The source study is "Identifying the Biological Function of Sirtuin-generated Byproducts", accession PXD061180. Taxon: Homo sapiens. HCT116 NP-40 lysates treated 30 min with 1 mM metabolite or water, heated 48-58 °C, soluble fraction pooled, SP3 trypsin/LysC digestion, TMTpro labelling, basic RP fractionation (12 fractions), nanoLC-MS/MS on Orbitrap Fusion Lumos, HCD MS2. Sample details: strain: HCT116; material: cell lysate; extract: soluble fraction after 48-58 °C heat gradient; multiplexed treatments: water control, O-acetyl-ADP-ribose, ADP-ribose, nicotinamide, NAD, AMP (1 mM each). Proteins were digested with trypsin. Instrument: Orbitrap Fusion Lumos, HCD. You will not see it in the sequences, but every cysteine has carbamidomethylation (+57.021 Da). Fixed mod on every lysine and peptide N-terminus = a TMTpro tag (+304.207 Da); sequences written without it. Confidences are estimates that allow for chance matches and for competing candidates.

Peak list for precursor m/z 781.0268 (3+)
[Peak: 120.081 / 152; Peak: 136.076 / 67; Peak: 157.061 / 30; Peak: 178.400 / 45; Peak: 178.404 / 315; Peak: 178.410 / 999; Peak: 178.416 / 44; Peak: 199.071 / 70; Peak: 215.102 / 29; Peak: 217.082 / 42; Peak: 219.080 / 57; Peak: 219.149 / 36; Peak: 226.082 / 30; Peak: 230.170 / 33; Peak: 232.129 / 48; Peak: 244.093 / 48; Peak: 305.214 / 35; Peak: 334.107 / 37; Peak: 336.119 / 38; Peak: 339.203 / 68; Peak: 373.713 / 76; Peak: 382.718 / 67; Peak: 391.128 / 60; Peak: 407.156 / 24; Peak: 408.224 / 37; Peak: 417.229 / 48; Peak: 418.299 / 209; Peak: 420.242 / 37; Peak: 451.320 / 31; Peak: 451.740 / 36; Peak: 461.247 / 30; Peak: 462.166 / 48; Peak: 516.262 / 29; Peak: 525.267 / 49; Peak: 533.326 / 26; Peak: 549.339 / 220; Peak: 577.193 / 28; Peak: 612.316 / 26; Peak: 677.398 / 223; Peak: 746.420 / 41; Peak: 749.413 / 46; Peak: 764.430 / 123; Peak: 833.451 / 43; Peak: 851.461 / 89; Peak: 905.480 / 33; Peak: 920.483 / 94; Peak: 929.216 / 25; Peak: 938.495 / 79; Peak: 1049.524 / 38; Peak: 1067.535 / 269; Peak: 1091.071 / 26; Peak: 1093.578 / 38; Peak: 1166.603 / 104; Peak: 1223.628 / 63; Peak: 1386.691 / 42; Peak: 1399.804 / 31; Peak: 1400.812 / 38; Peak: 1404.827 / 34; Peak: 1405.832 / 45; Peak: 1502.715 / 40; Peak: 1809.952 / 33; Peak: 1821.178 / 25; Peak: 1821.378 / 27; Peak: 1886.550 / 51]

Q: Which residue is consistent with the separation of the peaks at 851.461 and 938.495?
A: The gap equals 87.034 and corresponds to serine (S), which has a residue mass of 87.032.

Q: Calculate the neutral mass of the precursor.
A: 2340.059 Da, where the mass equals 3 times (m/z − 1.00728).

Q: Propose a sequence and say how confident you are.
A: IMQSSSEVGYDAM[+15.9949]AGDFVN
ID confidence: very high

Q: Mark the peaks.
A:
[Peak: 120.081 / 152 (imm(F)); Peak: 136.076 / 67 (imm(Y)); Peak: 157.061 / 30 (n/a); Peak: 178.400 / 45 (n/a); Peak: 178.404 / 315 (n/a); Peak: 178.410 / 999 (n/a); Peak: 178.416 / 44 (n/a); Peak: 199.071 / 70 (n/a); Peak: 215.102 / 29 (y2-NH3); Peak: 217.082 / 42 (n/a); Peak: 219.080 / 57 (n/a); Peak: 219.149 / 36 (n/a); Peak: 226.082 / 30 (n/a); Peak: 230.170 / 33 (n/a); Peak: 232.129 / 48 (y2); Peak: 244.093 / 48 (AGD internal); Peak: 305.214 / 35 (cleaved tag); Peak: 334.107 / 37 (DAM[+15.9949] internal); Peak: 336.119 / 38 (GYD internal); Peak: 339.203 / 68 (n/a); Peak: 373.713 / 76 (n/a); Peak: 382.718 / 67 (n/a); Peak: 391.128 / 60 (M[+15.9949]AGD internal); Peak: 407.156 / 24 (GYDA internal); Peak: 408.224 / 37 (n/a); Peak: 417.229 / 48 (n/a); Peak: 418.299 / 209 (b1); Peak: 420.242 / 37 (n/a); Peak: 451.320 / 31 (n/a); Peak: 451.740 / 36 (n/a); Peak: 461.247 / 30 (n/a); Peak: 462.166 / 48 (n/a); Peak: 516.262 / 29 (n/a); Peak: 525.267 / 49 (n/a); Peak: 533.326 / 26 (n/a); Peak: 549.339 / 220 (b2); Peak: 577.193 / 28 (n/a); Peak: 612.316 / 26 (n/a); Peak: 677.398 / 223 (b3); Peak: 746.420 / 41 (b4-H2O); Peak: 749.413 / 46 (n/a); Peak: 764.430 / 123 (b4); Peak: 833.451 / 43 (b5-H2O); Peak: 851.461 / 89 (b5); Peak: 905.480 / 33 (n/a); Peak: 920.483 / 94 (b6-H2O); Peak: 929.216 / 25 (n/a); Peak: 938.495 / 79 (b6); Peak: 1049.524 / 38 (b7-H2O); Peak: 1067.535 / 269 (b7); Peak: 1091.071 / 26 (n/a); Peak: 1093.578 / 38 (n/a); Peak: 1166.603 / 104 (b8); Peak: 1223.628 / 63 (b9); Peak: 1386.691 / 42 (b10); Peak: 1399.804 / 31 (n/a); Peak: 1400.812 / 38 (n/a); Peak: 1404.827 / 34 (n/a); Peak: 1405.832 / 45 (n/a); Peak: 1502.715 / 40 (n/a); Peak: 1809.952 / 33 (n/a); Peak: 1821.178 / 25 (n/a); Peak: 1821.378 / 27 (n/a); Peak: 1886.550 / 51 (n/a)]

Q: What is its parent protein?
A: 60 kDa heat shock protein, mitochondrial (HSPD1, P10809), residues 494 to 512.

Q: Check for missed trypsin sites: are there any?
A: It has none.

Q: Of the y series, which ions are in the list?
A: y2.

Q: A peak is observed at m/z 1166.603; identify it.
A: m/z 1166.603 is assigned as b8, that is, the first 8 residues (IMQSSSEV), charge 1+.